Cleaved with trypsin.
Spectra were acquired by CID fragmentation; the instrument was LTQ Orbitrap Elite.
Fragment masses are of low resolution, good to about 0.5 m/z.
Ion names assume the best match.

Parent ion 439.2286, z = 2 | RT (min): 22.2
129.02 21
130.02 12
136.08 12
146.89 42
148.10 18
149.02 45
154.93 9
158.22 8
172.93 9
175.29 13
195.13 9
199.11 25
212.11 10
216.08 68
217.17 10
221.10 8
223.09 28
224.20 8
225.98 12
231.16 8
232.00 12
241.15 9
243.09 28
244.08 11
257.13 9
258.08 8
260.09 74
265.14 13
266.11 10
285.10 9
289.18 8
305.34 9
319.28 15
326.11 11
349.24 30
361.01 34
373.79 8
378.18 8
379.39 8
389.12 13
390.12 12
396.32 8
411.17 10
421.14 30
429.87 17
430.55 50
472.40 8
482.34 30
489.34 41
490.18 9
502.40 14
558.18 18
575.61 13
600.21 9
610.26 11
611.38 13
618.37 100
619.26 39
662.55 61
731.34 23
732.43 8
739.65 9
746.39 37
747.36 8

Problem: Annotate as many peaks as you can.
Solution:
ion	m/z
b_2-NH3	243.09
y_2-H2O	257.13
b_2	260.09
a_3	361.01
y_6 2+	373.79
b_3	389.12
p-H2O 2+	430.55
y_4	489.34
y_5	618.37
y_5 13C	619.26
b_6	731.34
b_6 13C	732.43
y_6	746.39
y_6 13C	747.36

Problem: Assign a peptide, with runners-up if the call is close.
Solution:
- MQETLQK: high

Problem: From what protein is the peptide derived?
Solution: Transcriptional activator CadC (cadC, P23890), residues 322 to 328.

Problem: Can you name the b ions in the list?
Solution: b2, b3 and b6.